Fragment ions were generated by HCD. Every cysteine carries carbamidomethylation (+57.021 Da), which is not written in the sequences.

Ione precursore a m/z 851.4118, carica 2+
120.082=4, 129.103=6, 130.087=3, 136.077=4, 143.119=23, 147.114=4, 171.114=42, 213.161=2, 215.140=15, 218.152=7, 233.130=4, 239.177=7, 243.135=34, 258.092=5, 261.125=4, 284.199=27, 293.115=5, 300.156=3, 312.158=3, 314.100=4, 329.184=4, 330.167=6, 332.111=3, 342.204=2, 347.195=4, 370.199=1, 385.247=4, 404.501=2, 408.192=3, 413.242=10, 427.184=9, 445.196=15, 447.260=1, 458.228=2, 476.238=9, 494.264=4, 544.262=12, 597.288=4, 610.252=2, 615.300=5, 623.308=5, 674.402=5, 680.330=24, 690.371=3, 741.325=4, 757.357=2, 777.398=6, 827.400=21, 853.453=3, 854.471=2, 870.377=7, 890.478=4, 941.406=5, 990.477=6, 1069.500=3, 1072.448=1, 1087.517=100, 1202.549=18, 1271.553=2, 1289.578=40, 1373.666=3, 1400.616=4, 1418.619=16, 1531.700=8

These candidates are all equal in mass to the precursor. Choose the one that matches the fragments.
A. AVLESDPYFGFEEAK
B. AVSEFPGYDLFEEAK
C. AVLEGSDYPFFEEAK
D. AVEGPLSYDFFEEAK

Answer: A

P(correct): 99%
Ion assignments:
mz,ion
120.08,Imm-F
129.10,y1-H2O
130.09,y1-NH3
136.08,Imm-Y
143.12,a2
147.11,y1
171.11,b2
213.16,int. VL
215.14,int. LE-CO
218.15,y2
233.13,int. PY-CO
243.14,int. LE
261.13,int. PY
284.20,b3
314.10,int. ESD-H2O
329.18,y3-H2O
330.17,y3-NH3
332.11,int. ESD
342.20,int. VLE
347.20,y3
385.25,a4
408.19,int. PYF
413.24,b4
445.20,int. LESD
458.23,y4-H2O
476.24,y4
544.26,y9 2+
597.29,b6-H2O
615.30,b6
623.31,y5
680.33,y6
741.33,int. PYFGFE
757.36,y13-H2O 2+
827.40,y7
1069.50,y9-H2O
1087.52,y9
1202.55,y10
1289.58,y11
1400.62,y12-H2O
1418.62,y12
1531.70,y13